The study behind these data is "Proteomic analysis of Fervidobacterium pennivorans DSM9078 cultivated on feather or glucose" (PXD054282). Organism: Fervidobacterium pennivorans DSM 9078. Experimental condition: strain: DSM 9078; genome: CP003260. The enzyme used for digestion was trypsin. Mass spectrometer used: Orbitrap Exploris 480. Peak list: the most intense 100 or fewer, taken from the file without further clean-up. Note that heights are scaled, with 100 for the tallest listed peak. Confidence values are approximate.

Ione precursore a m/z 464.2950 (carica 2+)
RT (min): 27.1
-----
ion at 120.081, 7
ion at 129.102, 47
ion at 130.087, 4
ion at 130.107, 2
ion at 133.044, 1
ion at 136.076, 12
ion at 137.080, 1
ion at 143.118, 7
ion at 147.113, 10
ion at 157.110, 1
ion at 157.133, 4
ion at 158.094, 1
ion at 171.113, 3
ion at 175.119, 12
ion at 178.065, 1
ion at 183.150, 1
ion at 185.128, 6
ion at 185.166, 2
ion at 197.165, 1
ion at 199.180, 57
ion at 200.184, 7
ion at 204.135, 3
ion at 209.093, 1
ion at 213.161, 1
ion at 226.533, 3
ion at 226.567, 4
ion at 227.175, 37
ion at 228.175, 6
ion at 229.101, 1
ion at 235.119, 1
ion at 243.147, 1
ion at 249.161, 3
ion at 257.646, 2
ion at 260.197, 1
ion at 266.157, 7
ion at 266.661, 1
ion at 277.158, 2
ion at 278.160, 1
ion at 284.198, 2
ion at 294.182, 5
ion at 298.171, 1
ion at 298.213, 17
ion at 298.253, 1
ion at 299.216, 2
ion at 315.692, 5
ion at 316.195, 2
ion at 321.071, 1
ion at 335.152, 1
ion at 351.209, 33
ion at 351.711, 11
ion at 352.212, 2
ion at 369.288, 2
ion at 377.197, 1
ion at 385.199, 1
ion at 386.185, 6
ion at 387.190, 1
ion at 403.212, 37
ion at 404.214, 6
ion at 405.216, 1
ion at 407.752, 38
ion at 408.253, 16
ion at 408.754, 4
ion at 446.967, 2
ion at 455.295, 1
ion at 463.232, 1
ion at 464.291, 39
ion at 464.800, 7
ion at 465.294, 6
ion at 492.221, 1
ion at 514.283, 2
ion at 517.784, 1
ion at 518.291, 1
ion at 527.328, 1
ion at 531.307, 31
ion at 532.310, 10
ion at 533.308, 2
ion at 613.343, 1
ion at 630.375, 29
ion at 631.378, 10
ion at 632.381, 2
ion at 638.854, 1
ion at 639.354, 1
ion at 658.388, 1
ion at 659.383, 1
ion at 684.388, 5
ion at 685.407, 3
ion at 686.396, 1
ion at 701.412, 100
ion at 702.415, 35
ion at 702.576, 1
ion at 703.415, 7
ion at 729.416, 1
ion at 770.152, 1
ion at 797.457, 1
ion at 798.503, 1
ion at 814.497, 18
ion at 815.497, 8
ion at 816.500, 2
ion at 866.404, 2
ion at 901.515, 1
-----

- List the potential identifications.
  ILAVKPMR (confidence 0.99)

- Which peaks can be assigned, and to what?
  internal-AV-CO (143.118); y1-H2O (157.110); internal-LA-CO (157.133); y1-NH3 (158.094); internal-AV (171.113); y1 (175.119); internal-LA (185.128); a2 (199.180); a2 isotope (200.184); b2 (227.175); internal-PM (229.101); y4-NH3++ (257.646); y4++ (266.157); y4++ isotope (266.661); internal-LAV (284.198); b3 (298.213); b3 isotope (299.216); y5++ (315.692); y5++ isotope (316.195); y6++ (351.209); y6++ isotope (351.711); y6++ 2nd isotope (352.212); y3-H2O (385.199); y3-NH3 (386.185); y3-NH3 isotope (387.190); y3 (403.212); y3 isotope (404.214); y3 2nd isotope (405.216); y7++ (407.752); y7++ isotope (408.253); y7++ 2nd isotope (408.754); p++ (464.291); y4-NH3 (514.283); y4 (531.307); y4 isotope (532.310); y5-NH3 (613.343); y5 (630.375); y5 isotope (631.378); y5 2nd isotope (632.381); y6-NH3 (684.388); y6 (701.412); y6 isotope (702.415); y6 2nd isotope (703.415); y7 (814.497); y7 isotope (815.497); y7 2nd isotope (816.500)

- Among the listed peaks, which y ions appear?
  y1, y3, y4, y5, y6 and y7.

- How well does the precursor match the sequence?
  The calculated m/z equals 464.2940; accordingly, the error equals +2.1 ppm.

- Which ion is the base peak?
  The identity of the m/z 701.412 peak is y6: the last 6 residues (AVKPMR), charge 1+.

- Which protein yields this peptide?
  Rod shape-determining protein (ENL60_01265, A0A832IIR3), residues 60 to 67 (shared; other genes: 1).